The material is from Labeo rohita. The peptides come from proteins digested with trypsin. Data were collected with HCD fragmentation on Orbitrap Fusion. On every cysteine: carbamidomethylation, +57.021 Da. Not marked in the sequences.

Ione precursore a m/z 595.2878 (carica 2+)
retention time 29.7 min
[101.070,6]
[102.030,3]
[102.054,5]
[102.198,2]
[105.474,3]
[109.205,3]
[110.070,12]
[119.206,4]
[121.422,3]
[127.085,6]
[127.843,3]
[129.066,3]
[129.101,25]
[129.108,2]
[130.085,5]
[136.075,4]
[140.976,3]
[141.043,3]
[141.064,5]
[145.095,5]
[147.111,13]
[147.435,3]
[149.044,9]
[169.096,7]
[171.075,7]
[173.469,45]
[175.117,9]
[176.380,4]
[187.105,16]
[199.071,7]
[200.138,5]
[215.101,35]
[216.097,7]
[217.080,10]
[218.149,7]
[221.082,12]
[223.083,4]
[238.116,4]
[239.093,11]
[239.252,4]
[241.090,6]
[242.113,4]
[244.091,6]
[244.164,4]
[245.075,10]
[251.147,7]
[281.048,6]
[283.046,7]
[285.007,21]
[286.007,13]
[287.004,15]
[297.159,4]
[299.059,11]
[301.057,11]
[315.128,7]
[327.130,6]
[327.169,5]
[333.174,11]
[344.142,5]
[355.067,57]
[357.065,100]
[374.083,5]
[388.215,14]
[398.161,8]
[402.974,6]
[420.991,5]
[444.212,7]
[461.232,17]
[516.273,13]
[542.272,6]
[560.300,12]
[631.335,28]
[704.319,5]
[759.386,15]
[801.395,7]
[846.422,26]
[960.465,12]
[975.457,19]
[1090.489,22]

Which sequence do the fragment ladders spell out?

With a charge of 2+, the precursor at m/z 595.2878 amounts to 1188.561 Da as a neutral molecule.

y-ion series, C-terminus onward, starting at 19.018 (water plus a proton):
y1 147.111: +128.093 = K
y2 218.149: +71.038 = A
y3 333.174: +115.025 = D
y4 461.232: +128.058 = Q
y5 560.300: +99.068 = V
y6 631.335: +71.035 = A
y7 759.386: +128.051 = Q
y8 846.422: +87.036 = S
y9 975.457: +129.035 = E
y10 1090.489: +115.032 = D
End of the y ladder to MH+: 99.08 = V

We read the b series from the N-terminus, starting from a proton (1.007):
b2 215.101: +214.094 = possibly D + V
b3 344.142: +129.041 = E

The spectrum is assigned to VDESQAVQDAK, calculated mass 1188.562 Da.

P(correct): 0.99
Peaks accounted for:
m/z 147.111: y(1)
m/z 218.149: y(2)
m/z 333.174: y(3)
m/z 461.232: y(4)
m/z 560.300: y(5)
m/z 631.335: y(6)
m/z 759.386: y(7)
m/z 846.422: y(8)
m/z 975.457: y(9)
m/z 1090.489: y(10)
m/z 215.101: b(2)
m/z 344.142: b(3)
m/z 129.101: y(1)-H2O
m/z 130.085: y(1)-NH3
m/z 200.138: y(2)-H2O
m/z 187.105: a(2)
m/z 315.128: internal-QDA
m/z 101.070: Q immonium
m/z 102.054: E immonium